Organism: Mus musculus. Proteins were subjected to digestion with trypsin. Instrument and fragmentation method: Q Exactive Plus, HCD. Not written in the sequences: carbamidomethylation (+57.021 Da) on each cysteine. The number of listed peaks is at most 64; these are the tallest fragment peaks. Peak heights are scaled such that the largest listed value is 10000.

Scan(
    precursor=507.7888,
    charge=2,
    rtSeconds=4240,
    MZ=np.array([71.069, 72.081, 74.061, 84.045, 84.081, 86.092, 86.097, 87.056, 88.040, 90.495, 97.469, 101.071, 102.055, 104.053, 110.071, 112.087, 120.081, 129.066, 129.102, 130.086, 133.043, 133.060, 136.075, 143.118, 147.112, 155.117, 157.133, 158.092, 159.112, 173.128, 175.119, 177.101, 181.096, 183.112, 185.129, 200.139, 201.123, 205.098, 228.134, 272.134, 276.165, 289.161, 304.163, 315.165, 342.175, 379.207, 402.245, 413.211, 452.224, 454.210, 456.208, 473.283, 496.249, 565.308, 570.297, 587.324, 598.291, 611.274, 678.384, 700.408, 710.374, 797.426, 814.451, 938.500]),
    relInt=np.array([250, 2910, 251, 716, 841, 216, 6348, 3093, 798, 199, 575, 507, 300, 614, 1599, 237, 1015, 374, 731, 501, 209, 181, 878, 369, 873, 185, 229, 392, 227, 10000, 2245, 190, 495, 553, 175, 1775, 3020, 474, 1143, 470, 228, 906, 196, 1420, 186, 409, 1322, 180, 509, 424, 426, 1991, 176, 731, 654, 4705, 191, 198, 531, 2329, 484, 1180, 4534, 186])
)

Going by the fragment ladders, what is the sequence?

Precursor (2+) at m/z 507.7888: neutral mass 1013.563 Da.

y ladder, starting at 19.018 for water plus a proton, read from the C-terminus:
y1 175.119: +156.101 = R
y2 289.161: +114.042 = N
y3 402.245: +113.084 = L/I
y4 473.283: +71.038 = A
y5 587.324: +114.041 = N
y6 700.408: +113.084 = L/I
y7 814.451: +114.043 = N
What remains between the final y ion and the whole peptide (MH+)? 200.12 = possibly L/I + S, or T + V

b ions: N-terminus first, starting mass one proton (1.007):
b2 201.123: +200.116 = possibly L/I + S, or T + V
b3 315.165: +114.042 = N

So far the sequence reads (200.116 Da)NLNALNR, with masses in place of the unread parts. Each L may be isoleucine.

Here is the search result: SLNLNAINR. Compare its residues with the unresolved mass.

Gap 200.116 -> SL (200.116)
Whole peptide: calculated 1013.562 Da, measured 1013.563.

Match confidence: 0.99
Interpreted peaks: 175.119 y1, 289.161 y2, 402.245 y3, 473.283 y4, 587.324 y5, 700.408 y6, 814.451 y7, 201.123 b2, 315.165 b3, 158.092 y1-17, 272.134 y2-17, 570.297 y5-17, 797.426 y7-17, 183.112 b2-18, 173.128 a2, 157.133 int. AI-28, 185.129 int. AI, 200.139 int. LN-28, 228.134 int. LN, 342.175 int. NLN, 413.211 int. NLNA, 86.097 Imm-L/I, 87.056 Imm-N, 112.087 Imm-R-17